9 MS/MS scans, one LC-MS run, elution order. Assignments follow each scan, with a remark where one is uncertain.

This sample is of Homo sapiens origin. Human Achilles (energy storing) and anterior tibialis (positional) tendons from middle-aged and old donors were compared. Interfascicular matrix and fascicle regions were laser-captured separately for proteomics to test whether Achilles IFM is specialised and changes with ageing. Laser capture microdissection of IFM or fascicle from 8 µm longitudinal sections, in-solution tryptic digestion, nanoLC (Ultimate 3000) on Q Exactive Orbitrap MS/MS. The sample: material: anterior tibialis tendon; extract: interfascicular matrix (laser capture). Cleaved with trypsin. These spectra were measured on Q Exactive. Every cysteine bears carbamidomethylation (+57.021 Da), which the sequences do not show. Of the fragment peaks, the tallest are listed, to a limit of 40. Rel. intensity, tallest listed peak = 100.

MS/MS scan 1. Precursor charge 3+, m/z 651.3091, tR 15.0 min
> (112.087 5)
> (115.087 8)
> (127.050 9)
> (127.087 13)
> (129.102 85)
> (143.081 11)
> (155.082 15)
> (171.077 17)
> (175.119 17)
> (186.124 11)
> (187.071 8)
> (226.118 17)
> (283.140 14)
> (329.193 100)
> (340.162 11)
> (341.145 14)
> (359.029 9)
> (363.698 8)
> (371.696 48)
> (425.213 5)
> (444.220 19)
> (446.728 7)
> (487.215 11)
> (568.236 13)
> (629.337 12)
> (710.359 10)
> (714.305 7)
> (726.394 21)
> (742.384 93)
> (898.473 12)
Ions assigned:
  175.119 y(1)+
  329.193 y(3)+
  444.220 y(4)+
  629.337 y(6)+
  742.384 y(7)+
  371.696 y(7)++
  898.473 y(9)+
  487.215 b(5)+
  714.305 b(8)+
  283.140 b(3)-H2O+
  340.162 b(4)-H2O+
  341.145 b(4)-NH3+
  171.077 b(4)-NH3++
  127.087 GP-CO internal
  155.082 GP internal
  186.124 KG internal
  187.071 GE internal
  226.118 PGA internal
  112.087 immonium R-NH3
Proposed peptides:
  GDKGEP[+15.9949]GGPGADGVP[+15.9949]GKDGPR (confidence 0.35)

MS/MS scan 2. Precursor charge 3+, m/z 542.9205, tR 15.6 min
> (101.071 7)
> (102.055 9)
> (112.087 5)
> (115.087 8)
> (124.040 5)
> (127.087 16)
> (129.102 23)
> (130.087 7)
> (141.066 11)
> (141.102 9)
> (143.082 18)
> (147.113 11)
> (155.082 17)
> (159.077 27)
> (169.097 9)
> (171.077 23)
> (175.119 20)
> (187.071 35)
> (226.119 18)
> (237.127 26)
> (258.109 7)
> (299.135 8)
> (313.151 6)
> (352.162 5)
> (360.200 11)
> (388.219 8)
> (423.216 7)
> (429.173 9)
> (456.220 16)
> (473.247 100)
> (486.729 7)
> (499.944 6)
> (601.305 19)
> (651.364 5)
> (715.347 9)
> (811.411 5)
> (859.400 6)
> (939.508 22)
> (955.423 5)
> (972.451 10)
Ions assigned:
  175.119 y(1)+
  360.200 y(3)+
  473.247 y(4)+
  237.127 y(4)++
  601.305 y(6)+
  715.347 y(7)+
  859.400 y(9)+
  972.451 y(10)+
  486.729 y(10)++
  187.071 b(2)+
  456.220 y(4)-NH3+
  955.423 y(10)-NH3+
  159.077 a(2)+
  127.087 GP-CO internal
  141.102 PA-CO internal
  143.082 P[+15.9949]G-CO internal
  155.082 GP internal
  169.097 PA internal
  171.077 P[+15.9949]G internal
  226.119 GPA internal
  258.109 GSP[+15.9949] internal
  299.135 P[+15.9949]GQ internal
  313.151 PAGS internal
  429.173 P[+15.9949]GSNG internal
  101.071 immonium Q
  102.055 immonium E
  112.087 immonium R-NH3
Proposed peptides:
  GEVGPAGSP[+15.9949]GSNGAP[+15.9949]GQR (confidence 0.40)

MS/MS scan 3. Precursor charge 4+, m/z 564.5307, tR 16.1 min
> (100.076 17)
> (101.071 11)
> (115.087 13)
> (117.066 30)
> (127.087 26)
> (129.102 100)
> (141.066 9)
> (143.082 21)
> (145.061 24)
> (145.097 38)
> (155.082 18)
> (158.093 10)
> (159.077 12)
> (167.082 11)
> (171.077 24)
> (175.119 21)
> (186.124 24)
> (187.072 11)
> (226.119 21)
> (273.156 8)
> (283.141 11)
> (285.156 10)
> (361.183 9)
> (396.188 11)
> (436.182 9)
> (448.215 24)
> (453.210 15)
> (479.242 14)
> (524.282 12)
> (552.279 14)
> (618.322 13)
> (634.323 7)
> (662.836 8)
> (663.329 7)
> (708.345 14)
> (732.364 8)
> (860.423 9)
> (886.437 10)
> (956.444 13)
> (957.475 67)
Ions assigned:
  175.119 y(1)+
  361.183 y(3)+
  448.215 y(4)+
  618.322 y(6)+
  732.364 y(7)+
  860.423 y(9)+
  957.475 y(10)+
  479.242 y(10)++
  708.345 y(15)++
  145.061 b(2)+
  158.093 y(1)-NH3+
  117.066 a(2)+
  226.119 PGA internal
  273.156 SGK internal
  285.156 QGV internal
  101.071 immonium Q
Proposed peptides:
  GSP[+15.9949]GP[+15.9949]QGVKGESGKPGANGLSGER (confidence 0.35)

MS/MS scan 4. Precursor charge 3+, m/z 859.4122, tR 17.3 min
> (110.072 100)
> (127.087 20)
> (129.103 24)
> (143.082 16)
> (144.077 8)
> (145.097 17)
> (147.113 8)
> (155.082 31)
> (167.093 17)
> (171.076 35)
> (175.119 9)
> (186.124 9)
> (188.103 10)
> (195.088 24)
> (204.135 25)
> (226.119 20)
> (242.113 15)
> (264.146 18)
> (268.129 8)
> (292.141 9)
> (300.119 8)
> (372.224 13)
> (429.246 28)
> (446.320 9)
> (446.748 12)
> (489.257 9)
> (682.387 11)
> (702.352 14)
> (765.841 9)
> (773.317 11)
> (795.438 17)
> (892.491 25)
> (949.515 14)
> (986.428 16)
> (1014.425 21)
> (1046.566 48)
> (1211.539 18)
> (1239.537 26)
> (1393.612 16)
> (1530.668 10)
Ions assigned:
  147.113 y(1)+
  204.135 y(2)+
  372.224 y(4)+
  429.246 y(5)+
  682.387 y(8)+
  795.438 y(9)+
  892.491 y(10)+
  446.748 y(10)++
  949.515 y(11)+
  1046.566 y(12)+
  773.317 b(8)+
  1014.425 b(11)+
  1239.537 b(14)+
  1393.612 b(16)+
  1530.668 b(17)+
  765.841 b(17)++
  129.103 y(1)-H2O+
  186.124 y(2)-H2O+
  986.428 a(11)+
  1211.539 a(14)+
  127.087 PG-CO internal
  143.082 P[+15.9949]G-CO internal
  155.082 PG internal
  167.093 GH-CO internal
  171.076 P[+15.9949]G internal
  195.088 GH internal
  226.119 GAP internal
  242.113 P[+15.9949]GA internal
  268.129 GPP[+15.9949] internal
  292.141 PGH internal
  110.072 immonium H
Proposed peptides:
  GDRGENGSP[+15.9949]GAPGAPGHPGPP[+15.9949]GPVGPAGK (confidence 0.35)

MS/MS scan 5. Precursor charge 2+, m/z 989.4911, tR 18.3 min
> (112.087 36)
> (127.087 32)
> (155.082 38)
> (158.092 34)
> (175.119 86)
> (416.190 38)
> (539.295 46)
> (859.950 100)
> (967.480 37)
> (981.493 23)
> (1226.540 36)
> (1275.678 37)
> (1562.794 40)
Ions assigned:
  175.119 y(1)+
  1275.678 y(15)+
  1562.794 y(18)+
  859.950 y(19)++
  416.190 b(4)+
  1226.540 b(14)+
  158.092 y(1)-NH3+
  539.295 y(6)-NH3+
  127.087 GP-CO internal
  155.082 GP internal
  112.087 immonium R-NH3
Proposed peptides:
  SGDRGETGP[+15.9949]AGPAGPVGPVGAR (confidence 0.15)
  SGDRGETGPAGP[+15.9949]AGPVGPVGAR (confidence 0.15)
The site of the modification is ambiguous.

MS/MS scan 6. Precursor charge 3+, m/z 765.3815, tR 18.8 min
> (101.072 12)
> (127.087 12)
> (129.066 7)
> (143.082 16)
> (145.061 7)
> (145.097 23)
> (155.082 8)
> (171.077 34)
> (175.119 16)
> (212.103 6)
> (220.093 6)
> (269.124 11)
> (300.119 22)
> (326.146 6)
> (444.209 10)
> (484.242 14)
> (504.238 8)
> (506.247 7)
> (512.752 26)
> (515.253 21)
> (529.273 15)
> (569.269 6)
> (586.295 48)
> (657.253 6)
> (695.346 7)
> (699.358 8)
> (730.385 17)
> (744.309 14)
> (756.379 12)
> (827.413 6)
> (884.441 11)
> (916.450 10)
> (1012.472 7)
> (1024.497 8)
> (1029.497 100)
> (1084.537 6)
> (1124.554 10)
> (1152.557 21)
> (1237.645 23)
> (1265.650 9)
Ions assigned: none
Proposed peptides: unidentified

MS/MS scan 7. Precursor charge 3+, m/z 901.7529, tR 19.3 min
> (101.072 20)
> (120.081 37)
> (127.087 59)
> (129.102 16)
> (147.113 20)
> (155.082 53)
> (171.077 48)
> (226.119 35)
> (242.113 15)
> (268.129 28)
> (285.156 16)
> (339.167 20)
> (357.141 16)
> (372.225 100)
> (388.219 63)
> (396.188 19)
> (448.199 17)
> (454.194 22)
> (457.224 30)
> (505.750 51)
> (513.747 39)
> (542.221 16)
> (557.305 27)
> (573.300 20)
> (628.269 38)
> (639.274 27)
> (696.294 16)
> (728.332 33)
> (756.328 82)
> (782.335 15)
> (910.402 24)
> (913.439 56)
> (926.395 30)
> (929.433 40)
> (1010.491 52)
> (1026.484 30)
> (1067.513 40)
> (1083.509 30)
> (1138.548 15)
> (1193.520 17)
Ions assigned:
  147.113 y(1)+
  372.225 y(4)+
  557.305 y(6)+
  913.439 y(10)+
  457.224 y(10)++
  1010.491 y(11)+
  505.750 y(11)++
  1067.513 y(12)+
  1138.548 y(13)+
  242.113 b(3)+
  756.328 b(8)+
  926.395 b(10)+
  1193.520 b(13)+
  129.102 y(1)-H2O+
  101.072 a(2)+
  728.332 a(8)+
  127.087 GP-CO internal
  155.082 GP internal
  171.077 P[+15.9949]G internal
  226.119 QP internal
  268.129 P[+15.9949]GP internal
  339.167 P[+15.9949]GPA internal
  357.141 AP[+15.9949]GD internal
  396.188 P[+15.9949]GPAG internal
  454.194 PP[+15.9949]GAD internal
  542.221 P[+15.9949]GADGQ internal
  628.269 P[+15.9949]GDRGE internal
  120.081 immonium F
Proposed peptides:
  GAP[+15.9949]GDRGEP[+15.9949]GPP[+15.9949]GPAGFAGPP[+15.9949]GADGQPGAK (confidence 0.15)
  GAP[+15.9949]GDRGEP[+15.9949]GPP[+15.9949]GPAGFAGPPGADGQP[+15.9949]GAK (confidence 0.15)
The site of the modification is ambiguous.

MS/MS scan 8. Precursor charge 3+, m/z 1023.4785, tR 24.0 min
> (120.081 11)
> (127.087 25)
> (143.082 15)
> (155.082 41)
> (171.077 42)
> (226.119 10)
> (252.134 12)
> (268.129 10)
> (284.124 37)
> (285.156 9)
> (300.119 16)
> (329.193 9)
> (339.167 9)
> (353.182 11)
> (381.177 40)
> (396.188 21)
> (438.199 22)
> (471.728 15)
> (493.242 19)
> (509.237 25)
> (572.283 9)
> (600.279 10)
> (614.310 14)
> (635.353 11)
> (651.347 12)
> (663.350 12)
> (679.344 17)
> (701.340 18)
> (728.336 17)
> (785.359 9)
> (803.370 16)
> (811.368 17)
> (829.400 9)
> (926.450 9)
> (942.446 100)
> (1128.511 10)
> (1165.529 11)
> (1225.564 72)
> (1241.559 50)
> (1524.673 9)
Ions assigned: none
Proposed peptides: no confident match

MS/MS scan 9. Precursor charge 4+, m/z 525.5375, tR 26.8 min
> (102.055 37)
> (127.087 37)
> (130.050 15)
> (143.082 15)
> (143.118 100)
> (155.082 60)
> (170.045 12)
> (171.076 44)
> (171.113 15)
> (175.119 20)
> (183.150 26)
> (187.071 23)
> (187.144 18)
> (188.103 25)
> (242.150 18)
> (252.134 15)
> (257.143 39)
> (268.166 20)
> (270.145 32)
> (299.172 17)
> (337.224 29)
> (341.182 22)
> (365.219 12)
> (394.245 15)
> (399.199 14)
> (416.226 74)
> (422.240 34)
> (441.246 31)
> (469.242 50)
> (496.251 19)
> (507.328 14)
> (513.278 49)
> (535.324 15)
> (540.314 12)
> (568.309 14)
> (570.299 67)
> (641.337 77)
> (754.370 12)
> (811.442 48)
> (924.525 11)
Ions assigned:
  175.119 y(1)+
  416.226 y(4)+
  513.278 y(5)+
  257.143 y(5)++
  570.299 y(6)+
  641.337 y(7)+
  811.442 y(9)+
  924.525 y(10)+
  171.113 b(2)+
  341.182 b(4)+
  568.309 b(7)+
  399.199 y(4)-NH3+
  496.251 y(5)-NH3+
  422.240 b(5)-H2O+
  143.118 a(2)+
  540.314 a(7)+
  127.087 PG-CO internal
  143.082 P[+15.9949]G-CO internal
  155.082 PG internal
  171.076 P[+15.9949]G internal
  187.071 GE internal
  242.150 GIA internal
  252.134 PGP internal
  268.166 GPL internal
  270.145 P[+15.9949]GV internal
  299.172 VAGA internal
  365.219 PGPL internal
  469.242 P[+15.9949]GVAGA internal
  535.324 PGPLGI internal
  102.055 immonium E
Proposed peptides:
  GLP[+15.9949]GVAGAVGEPGPLGIAGPP[+15.9949]GAR (confidence 0.35)